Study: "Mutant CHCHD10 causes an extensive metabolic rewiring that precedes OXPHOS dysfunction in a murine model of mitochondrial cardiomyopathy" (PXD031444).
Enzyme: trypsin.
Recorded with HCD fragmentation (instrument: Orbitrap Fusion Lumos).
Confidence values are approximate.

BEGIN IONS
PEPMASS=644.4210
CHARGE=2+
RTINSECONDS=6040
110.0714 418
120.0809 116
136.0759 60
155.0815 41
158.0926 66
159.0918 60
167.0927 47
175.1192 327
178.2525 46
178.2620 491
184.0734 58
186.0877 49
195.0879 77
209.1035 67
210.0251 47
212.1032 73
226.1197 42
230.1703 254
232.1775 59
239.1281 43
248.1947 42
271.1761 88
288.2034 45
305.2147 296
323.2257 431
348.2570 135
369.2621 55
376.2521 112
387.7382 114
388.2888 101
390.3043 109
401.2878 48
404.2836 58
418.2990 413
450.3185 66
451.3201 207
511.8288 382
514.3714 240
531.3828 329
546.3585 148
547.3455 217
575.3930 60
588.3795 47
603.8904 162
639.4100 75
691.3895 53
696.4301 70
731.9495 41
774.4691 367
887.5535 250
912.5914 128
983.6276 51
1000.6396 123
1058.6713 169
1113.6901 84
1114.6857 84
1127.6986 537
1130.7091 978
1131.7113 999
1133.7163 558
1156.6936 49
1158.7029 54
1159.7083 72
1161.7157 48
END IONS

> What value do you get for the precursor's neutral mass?
That works out to 1286.827 Da: (m/z − 1.00728) × 2.

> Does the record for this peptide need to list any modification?
The answer is yes: a TMTpro tag on the N-terminus.

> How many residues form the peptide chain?
Its length is 9 residues.

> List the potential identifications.
1. (tmtpro)-AGLVELLLR 99%

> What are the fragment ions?
158.0926 y1-NH3+ | 175.1192 y1+ | 271.1761 y2-NH3+ | 288.2034 y2+ | 305.2147 cleaved tag | 348.2570 a1+ | 376.2521 b1+ | 401.2878 y3+ | 514.3714 y4+ | 546.3585 b3+ | 774.4691 b5+ | 887.5535 b6+ | 912.5914 y8+ | 1000.6396 b7+

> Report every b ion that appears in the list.
b1, b3, b5, b6 and b7.

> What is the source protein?
Beta-2-syntrophin (Sntb2, Q61235), residues 10 to 18.

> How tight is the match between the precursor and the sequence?
A theoretical m/z of 644.4196 puts the error at +2.2 ppm.

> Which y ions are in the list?
y1, y2, y3, y4 and y8.